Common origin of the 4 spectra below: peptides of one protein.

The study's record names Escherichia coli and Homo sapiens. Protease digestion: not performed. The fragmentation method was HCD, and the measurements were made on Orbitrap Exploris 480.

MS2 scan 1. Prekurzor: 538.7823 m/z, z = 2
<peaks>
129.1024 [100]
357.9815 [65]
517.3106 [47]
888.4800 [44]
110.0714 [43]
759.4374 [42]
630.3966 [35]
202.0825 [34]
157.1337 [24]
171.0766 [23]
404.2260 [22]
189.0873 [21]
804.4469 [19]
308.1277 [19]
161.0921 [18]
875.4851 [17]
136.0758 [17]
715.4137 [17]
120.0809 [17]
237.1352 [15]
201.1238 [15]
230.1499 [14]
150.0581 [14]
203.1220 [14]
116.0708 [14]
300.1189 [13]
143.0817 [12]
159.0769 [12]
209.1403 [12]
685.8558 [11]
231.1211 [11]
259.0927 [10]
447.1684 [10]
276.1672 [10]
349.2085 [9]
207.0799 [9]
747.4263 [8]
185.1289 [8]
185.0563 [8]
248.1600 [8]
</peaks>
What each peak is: a2 (161.0921); b2-H2O (171.0766); b2 (189.0873); y2 (276.1672); b3-H2O (300.1189); y3 (404.2260); b4 (447.1684); y4 (517.3106); y5 (630.3966); y6 (759.4374); y7 (888.4800)
Potential peptides:
- STEEIIQRT, 99%

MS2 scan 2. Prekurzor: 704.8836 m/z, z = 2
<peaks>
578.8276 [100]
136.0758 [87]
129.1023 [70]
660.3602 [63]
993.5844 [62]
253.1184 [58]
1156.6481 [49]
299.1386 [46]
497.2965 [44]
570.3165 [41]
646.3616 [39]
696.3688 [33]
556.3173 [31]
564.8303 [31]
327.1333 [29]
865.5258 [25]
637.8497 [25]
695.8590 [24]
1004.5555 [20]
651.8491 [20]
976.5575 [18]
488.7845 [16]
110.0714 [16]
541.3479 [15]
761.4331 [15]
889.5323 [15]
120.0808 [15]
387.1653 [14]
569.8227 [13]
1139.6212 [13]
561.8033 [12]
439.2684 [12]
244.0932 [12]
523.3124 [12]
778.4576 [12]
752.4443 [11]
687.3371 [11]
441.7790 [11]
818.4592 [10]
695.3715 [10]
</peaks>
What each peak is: Imm-Y (136.0758); y2 (253.1184); int(YY-CO) (299.1386); int(YY) (327.1333); b4 (439.2684); b9-NH3 2+ (488.7845); b9 2+ (497.2965); b10-H2O 2+ (569.8227); b10-NH3 2+ (570.3165); b10 2+ (578.8276); b11-NH3 2+ (651.8491); b11 2+ (660.3602); prec-NH3 2+ (696.3688); b7 (752.4443); b8 (865.5258); b9-NH3 (976.5575); b9 (993.5844); b10-NH3 (1139.6212); b10 (1156.6481)
Potential peptides:
- [Gln->pyro-Glu]-QAKKKANLQYYA, 99%

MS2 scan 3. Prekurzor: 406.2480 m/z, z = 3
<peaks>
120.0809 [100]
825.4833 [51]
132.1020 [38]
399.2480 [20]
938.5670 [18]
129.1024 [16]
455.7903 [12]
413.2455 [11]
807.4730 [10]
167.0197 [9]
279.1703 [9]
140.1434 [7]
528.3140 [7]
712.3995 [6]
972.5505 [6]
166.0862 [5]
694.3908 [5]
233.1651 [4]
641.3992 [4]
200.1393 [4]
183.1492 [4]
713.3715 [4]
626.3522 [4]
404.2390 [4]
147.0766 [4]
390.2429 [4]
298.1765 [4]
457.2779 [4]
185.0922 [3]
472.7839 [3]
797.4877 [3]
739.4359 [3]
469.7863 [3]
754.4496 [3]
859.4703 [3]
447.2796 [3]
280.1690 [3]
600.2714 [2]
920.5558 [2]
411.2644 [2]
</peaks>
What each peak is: Imm-F (120.0809); y1 (132.1020); int(PS) (185.0922); b2 (200.1393); y2 (279.1703); int(PSI) (298.1765); b8-H2O 2+ (404.2390); b8 2+ (413.2455); b4 (457.2779); b9 2+ (469.7863); b5 (528.3140); b7-H2O (694.3908); b7 (712.3995); a8 (797.4877); b8-H2O (807.4730); b8 (825.4833); b9-H2O (920.5558); b9 (938.5670)
Potential peptides:
- AKEKAPSIIFI, 98%

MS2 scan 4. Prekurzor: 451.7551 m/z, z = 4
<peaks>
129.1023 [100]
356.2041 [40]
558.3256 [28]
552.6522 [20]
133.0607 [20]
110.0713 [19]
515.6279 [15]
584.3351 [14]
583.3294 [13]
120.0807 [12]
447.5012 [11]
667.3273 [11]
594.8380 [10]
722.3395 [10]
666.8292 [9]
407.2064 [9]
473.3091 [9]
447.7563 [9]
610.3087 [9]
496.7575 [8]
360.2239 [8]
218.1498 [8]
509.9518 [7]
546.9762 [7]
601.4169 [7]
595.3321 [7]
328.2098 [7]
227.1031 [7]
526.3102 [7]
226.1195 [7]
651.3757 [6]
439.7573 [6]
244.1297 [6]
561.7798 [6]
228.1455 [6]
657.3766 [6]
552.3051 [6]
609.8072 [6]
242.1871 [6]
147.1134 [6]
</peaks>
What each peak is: y1 (133.0607); y3 (360.2239); prec-NH3 4+ (447.5012); prec-NH3 4+ iso1 (447.7563); y4 (473.3091); y13 3+ (515.6279); y14 3+ (558.3256); y10 2+ (594.8380); y11 2+ (651.3757)
Potential peptides:
- MKDKIKENSEKIKVN, 99%

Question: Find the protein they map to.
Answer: 26S proteasome regulatory subunit 6A (PSMC3, P17980, Homo sapiens).

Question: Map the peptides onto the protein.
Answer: STEEIIQRT (37-45), MKDKIKENSEKIKVN (69-83), AKEKAPSIIFI (275-285), QAKKKANLQYYA (428-439).

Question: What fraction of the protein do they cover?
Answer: The covered part amounts to 47 of 439 residues (11%).